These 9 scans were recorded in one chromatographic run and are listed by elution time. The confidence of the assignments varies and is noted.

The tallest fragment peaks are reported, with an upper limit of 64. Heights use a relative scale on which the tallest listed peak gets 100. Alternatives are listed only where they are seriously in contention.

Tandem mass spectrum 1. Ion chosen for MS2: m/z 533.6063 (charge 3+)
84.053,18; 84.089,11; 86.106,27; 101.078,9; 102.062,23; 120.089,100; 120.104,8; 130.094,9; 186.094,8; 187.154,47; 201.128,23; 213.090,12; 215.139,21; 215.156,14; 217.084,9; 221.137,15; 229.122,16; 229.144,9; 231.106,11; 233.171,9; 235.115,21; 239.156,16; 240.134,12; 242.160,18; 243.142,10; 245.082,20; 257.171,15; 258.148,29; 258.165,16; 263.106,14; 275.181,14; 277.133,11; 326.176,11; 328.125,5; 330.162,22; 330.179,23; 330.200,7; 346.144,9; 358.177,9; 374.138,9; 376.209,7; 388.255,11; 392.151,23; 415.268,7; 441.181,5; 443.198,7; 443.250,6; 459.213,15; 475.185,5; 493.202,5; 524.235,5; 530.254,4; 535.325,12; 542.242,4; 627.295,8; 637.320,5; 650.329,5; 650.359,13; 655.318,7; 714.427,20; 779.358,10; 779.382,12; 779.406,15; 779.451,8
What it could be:
- TLDLETFEDFIQK: strong, 90%
Formula: C73H111N15O25; Precursor error: +5.9 ppm; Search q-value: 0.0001; Measured neutral mass: 1597.797 Da
Peak identities: 258.148 is y2-NH3 | 330.162 is b3 | 215.139 is b2 | 535.325 is y4 | 388.255 is y3 | 443.250 is b4

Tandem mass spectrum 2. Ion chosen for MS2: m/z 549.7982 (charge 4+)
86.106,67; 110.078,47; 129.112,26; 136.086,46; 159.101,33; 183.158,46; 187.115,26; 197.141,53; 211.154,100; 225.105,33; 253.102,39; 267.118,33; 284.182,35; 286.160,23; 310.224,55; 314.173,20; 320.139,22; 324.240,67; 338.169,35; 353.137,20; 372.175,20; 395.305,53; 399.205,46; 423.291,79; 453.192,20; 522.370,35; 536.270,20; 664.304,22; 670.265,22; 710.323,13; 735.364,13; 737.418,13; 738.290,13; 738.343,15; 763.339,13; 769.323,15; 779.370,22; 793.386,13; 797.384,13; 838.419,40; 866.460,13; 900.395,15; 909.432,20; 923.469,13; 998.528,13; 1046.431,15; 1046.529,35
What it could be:
- VPLLVVDVWEHAYYIDHK: strong, 90%
Formula: C106H154N24O27; Precursor error: +10.1 ppm; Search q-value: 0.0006; Measured neutral mass: 2195.164 Da
Peak identities: 423.291 is b4 | 395.305 is a4 | 399.205 is y3 | 838.419 is y6 | 1046.529 is y8 | 522.370 is b5 | 779.370 is y12-H2O 2+ | 909.432 is y7

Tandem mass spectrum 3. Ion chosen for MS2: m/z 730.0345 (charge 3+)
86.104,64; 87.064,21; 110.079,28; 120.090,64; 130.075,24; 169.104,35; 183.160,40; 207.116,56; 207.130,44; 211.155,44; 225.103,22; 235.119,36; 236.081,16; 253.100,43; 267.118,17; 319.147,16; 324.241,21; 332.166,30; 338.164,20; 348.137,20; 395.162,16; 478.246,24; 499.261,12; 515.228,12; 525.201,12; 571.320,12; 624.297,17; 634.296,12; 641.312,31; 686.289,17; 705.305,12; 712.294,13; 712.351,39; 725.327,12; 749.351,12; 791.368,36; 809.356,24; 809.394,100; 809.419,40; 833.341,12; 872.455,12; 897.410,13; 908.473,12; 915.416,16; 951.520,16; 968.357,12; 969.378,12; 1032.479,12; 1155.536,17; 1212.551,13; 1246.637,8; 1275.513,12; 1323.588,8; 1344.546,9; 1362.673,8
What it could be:
- SFIPLITGFGC[+57.0215]SVPAYMATR: strong, 90%
Formula: C100H154N24O27S2; Precursor error: -1.8 ppm; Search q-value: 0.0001; Measured neutral mass: 2187.082 Da
Peak identities: 809.394 is y7 | 207.116 is a2 | 712.351 is y6 | 641.312 is y5 | 478.246 is y4 | 130.075 is y2-NH3 2+ | 1155.536 is y10 | 1212.551 is y11 | 908.473 is y8

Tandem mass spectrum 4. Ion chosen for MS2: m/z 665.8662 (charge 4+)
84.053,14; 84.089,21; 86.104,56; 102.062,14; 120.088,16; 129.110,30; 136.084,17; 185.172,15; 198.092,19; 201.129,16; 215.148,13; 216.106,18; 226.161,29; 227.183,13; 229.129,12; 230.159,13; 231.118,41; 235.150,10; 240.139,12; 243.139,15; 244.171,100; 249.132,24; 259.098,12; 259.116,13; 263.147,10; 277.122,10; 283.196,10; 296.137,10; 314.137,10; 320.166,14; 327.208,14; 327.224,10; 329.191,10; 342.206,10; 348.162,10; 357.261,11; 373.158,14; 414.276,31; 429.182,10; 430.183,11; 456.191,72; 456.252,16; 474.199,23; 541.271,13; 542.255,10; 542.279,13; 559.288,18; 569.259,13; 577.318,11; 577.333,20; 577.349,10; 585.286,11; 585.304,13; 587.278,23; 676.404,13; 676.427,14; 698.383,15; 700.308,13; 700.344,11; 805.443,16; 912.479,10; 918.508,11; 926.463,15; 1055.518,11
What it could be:
- EFNTLLVIDPTKEEILEVYGLPK: weak, 60%
Measured neutral mass: 2659.436 Da
Peak identities: 414.276 is y4 | 587.278 is b5-H2O | 474.199 is b4-H2O | 577.333 is y5 | 805.443 is y7 | 676.404 is y6 | 277.122 is b2

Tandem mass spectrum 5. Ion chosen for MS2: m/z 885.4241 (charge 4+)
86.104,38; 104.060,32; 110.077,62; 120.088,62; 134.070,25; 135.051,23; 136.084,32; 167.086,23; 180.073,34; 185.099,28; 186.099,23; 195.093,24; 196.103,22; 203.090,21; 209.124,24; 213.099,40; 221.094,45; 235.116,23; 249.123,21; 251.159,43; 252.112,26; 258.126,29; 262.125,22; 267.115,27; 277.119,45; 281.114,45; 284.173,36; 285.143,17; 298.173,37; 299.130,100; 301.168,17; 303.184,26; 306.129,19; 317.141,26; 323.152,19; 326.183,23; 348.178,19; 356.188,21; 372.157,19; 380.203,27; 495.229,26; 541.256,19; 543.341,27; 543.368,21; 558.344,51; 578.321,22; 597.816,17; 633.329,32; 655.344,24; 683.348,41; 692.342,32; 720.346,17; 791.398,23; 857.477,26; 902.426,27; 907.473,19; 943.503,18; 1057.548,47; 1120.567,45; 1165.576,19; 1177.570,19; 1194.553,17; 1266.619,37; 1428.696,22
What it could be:
- FEVVAHFINHAYYPDLVMAGEMFANEPSVIK: strong, 90%
Formula: C165H240N38O45S2; Precursor error: -12.1 ppm; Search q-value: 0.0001; Measured neutral mass: 3537.667 Da
Peak identities: 1057.548 is b9 | 277.119 is b2 | 683.348 is b6 | 633.329 is b11 2+ | 543.341 is y5 | 902.426 is b15 2+ | 857.477 is y8 | 1428.696 is b12 | 249.123 is a2 | 1177.570 is b10-NH3 | 943.503 is b8 | 597.816 is b10 2+

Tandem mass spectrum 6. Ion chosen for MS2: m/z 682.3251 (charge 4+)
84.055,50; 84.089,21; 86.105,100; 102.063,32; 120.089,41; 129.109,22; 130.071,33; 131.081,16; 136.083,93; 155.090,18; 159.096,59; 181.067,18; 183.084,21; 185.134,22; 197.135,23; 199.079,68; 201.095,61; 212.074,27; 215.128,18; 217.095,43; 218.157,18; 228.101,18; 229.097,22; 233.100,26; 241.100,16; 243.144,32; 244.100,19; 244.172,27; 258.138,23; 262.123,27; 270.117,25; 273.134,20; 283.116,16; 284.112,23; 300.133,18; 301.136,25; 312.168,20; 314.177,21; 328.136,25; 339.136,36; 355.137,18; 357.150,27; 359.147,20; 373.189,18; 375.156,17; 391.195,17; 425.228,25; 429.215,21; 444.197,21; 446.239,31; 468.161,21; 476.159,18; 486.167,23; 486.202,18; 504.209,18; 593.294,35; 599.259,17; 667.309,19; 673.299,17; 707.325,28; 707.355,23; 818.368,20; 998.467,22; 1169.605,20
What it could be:
- ESASEIALNWAEAEINYQNFNNAK: weak, 60%
Measured neutral mass: 2725.271 Da
Peak identities: 593.294 is y5 | 446.239 is y4 | 357.150 is b4-H2O | 707.355 is y6 | 998.467 is y8 | 429.215 is y4-NH3 | 818.368 is y7-NH3 | 375.156 is b4 | 599.259 is b6-H2O

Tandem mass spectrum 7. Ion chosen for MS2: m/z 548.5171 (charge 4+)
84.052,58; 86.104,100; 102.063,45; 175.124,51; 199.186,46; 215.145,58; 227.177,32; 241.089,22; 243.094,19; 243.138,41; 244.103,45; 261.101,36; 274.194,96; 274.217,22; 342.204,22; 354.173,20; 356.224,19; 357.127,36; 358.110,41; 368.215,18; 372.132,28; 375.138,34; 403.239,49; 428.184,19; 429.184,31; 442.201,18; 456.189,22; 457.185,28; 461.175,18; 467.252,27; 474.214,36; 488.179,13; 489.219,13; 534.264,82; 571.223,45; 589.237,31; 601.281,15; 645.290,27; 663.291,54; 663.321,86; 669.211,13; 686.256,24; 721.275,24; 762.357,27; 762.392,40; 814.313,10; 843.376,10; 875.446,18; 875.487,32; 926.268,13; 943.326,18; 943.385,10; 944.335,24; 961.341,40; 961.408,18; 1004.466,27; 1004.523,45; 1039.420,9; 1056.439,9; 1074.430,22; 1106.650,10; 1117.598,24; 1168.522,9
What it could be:
- QDMVDDQELLELVEMEVR: strong, 90%
Formula: C91H151N23O35S2; Precursor error: +9.5 ppm; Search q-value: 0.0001; Measured neutral mass: 2190.039 Da
Peak identities: 274.194 is y2 | 663.321 is y5 | 175.124 is y1 | 403.239 is y3 | 571.223 is b5-H2O | 1004.523 is y8 | 358.110 is b3-NH3 | 762.392 is y6 | 474.214 is b4 | 357.127 is b3-H2O | 375.138 is b3 | 875.487 is y7 | 589.237 is b5 | 457.185 is b4-NH3 | 686.256 is b6-H2O | 944.335 is b8-NH3 | 1117.598 is y9 | 342.204 is int ELV | 456.189 is b4-H2O | 356.224 is int ELL | 461.175 is int DMVD | 814.313 is b7-H2O | 1056.439 is b9-H2O

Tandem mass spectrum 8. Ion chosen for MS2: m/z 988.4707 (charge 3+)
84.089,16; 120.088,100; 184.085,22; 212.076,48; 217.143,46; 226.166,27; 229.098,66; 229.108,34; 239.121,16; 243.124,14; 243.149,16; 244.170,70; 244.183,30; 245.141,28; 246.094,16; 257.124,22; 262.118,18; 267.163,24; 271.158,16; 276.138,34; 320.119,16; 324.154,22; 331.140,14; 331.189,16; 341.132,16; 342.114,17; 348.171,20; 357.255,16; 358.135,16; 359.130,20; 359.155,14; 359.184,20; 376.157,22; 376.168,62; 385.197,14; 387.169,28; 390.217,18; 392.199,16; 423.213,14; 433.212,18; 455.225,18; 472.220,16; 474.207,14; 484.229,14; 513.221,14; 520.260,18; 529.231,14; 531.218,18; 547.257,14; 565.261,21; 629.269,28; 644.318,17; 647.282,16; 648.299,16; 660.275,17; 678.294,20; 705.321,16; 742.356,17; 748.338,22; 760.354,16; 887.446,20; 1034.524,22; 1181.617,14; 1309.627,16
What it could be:
- NNFIGGGVFNDPFFQQFFGDLGGMIPK: weak, 60%
Measured neutral mass: 2962.390 Da
Peak identities: 244.170 is y2 | 229.098 is b2 | 1034.524 is y10 | 376.157 is b3 | 348.171 is a3 | 359.130 is b3-NH3 | 433.212 is int FGDL | 520.260 is int PFFQ | 742.356 is b8-NH3 | 357.255 is y3 | 246.094 is int GGM | 472.220 is b4-NH3 | 1181.617 is y11 | 474.207 is int FNDP

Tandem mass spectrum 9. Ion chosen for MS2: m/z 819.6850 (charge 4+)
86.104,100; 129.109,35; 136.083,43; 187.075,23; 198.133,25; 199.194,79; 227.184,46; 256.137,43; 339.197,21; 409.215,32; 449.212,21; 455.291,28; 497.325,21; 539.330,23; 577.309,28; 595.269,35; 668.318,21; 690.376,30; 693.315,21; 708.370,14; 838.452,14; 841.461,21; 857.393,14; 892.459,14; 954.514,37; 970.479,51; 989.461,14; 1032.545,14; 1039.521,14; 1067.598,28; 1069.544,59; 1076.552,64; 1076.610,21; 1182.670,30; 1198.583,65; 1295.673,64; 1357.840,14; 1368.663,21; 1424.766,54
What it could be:
- IIVEIDRDLLDEVVAITEYPSALLGEFDK: strong, 90%
Formula: C149H239N33O49; Precursor error: -3.5 ppm; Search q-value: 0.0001; Measured neutral mass: 3274.711 Da
Peak identities: 1076.552 is y10 | 1424.766 is b12 | 954.514 is b8 | 595.269 is y5 | 409.215 is y3 | 455.291 is b4 | 1067.598 is b9 | 1368.663 is y12 | 708.370 is y6 | 838.452 is b15-H2O 2+ | 1039.521 is y19-H2O 2+

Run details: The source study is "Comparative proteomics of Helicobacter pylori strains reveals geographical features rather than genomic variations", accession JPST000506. Sample details: organism: Helicobacter pylori. The enzyme used for digestion was trypsin.